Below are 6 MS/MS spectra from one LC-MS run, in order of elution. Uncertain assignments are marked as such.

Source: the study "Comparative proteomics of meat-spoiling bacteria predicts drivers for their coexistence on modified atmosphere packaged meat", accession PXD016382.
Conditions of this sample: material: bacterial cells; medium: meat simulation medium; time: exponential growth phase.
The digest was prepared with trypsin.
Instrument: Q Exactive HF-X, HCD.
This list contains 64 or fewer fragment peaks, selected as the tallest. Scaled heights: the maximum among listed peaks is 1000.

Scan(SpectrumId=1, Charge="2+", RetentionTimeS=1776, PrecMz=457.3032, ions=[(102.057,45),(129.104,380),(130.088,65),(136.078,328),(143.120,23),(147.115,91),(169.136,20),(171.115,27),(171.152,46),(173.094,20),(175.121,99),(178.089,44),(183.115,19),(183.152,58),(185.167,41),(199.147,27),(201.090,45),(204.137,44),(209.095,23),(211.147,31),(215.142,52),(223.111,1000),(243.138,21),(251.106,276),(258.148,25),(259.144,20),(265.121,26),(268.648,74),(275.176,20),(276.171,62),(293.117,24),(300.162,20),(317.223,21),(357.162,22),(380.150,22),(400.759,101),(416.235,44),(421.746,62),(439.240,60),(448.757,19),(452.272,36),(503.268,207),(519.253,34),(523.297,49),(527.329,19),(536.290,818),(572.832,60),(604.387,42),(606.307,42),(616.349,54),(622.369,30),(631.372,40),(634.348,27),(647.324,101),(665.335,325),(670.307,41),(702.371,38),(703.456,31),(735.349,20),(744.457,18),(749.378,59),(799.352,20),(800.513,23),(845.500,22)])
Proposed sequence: IPVSTLKR - 45%
Peak assignments:
* 175.121 = y1
* 604.387 = y5
* 703.456 = y6
* 800.513 = y7
* 400.759 = y7^2
* 211.147 = b2
* 183.152 = a2

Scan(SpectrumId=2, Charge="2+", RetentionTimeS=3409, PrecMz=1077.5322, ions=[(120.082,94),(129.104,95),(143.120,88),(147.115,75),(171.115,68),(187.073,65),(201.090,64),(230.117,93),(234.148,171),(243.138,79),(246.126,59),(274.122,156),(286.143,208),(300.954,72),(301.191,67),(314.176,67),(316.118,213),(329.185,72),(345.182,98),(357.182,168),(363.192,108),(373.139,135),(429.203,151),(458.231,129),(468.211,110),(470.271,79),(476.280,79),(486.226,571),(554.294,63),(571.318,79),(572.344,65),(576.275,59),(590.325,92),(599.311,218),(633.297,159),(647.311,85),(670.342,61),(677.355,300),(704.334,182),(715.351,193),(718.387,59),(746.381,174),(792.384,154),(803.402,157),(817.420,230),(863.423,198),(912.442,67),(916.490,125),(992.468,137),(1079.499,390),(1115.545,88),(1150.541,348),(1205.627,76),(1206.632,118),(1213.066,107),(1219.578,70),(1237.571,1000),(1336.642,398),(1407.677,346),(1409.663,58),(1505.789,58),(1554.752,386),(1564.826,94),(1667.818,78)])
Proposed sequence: unassigned

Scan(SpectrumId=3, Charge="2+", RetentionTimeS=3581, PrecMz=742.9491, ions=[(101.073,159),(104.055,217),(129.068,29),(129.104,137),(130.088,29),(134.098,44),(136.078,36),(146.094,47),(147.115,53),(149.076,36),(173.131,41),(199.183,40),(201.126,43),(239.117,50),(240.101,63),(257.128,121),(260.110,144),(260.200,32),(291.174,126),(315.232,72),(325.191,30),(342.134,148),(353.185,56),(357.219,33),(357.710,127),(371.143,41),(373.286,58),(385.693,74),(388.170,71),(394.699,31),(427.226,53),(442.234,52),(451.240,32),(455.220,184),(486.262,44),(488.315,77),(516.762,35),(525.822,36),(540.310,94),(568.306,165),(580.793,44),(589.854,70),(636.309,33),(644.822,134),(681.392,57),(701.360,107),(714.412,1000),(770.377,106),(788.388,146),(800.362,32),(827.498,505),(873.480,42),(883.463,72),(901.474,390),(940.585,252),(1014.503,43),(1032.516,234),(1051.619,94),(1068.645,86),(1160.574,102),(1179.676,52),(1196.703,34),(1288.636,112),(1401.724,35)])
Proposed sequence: unidentified

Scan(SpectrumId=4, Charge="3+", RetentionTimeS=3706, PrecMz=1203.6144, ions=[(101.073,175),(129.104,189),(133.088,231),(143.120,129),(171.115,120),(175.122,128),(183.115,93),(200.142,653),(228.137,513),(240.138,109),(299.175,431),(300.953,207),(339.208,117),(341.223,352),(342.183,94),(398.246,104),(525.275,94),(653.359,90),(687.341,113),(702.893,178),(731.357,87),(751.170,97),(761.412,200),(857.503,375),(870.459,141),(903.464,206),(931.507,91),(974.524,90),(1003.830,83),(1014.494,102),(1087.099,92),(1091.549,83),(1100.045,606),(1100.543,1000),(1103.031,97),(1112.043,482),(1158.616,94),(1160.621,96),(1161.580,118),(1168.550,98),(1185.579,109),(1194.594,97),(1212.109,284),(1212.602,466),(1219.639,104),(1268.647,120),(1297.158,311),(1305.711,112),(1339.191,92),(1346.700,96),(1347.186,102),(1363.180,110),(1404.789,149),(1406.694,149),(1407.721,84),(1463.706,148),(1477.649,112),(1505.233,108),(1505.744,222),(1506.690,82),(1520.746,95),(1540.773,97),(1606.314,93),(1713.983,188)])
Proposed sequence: GLQVMDTTASSLSM(+15.99)DNDIPLVVFNLNETGNIKR - 85%
Mods: oxidation on M14; Bonds covered: 10 of 32
Peak assignments:
* 175.122 = y1
* 931.507 = y8
* 1305.711 = y11
* 653.359 = y11^2
* 1404.789 = y12
* 702.893 = y12^2
* 1713.983 = y15
* 857.503 = y15^2
* 1346.700 = y24^2
* 1540.773 = y28^2
* 1606.314 = y29^2
* 171.115 = b2
* 299.175 = b3
* 398.246 = b4
* 200.142 = y3-17^2
* 143.120 = a2
* 341.223 = int(LQV)
* 342.183 = int(NLN)
* 101.073 = Imm-Q

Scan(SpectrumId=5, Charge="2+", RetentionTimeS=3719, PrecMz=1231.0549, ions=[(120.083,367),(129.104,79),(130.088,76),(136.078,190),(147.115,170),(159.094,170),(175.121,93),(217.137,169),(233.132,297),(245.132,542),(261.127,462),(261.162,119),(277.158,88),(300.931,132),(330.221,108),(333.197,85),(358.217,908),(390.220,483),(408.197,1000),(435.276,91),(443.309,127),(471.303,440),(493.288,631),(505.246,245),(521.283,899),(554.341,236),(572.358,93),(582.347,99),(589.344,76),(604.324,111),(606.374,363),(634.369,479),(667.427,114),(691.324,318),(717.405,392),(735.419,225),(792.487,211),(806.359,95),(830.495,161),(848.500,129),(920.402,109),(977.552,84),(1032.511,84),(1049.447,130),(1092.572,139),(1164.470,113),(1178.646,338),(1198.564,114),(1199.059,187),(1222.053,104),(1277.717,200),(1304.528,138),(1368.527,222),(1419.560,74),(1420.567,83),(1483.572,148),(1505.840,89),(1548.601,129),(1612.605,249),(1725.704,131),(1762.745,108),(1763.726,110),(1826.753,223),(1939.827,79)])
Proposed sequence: unknown

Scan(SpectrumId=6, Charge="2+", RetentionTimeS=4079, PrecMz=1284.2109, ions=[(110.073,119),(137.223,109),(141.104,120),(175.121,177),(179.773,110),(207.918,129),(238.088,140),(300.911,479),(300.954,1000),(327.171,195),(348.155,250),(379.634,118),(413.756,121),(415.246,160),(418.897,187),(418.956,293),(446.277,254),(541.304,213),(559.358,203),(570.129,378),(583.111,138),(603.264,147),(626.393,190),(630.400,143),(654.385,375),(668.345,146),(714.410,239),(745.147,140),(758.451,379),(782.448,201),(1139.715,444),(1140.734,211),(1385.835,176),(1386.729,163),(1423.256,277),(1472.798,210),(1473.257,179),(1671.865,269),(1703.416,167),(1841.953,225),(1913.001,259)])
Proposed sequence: none found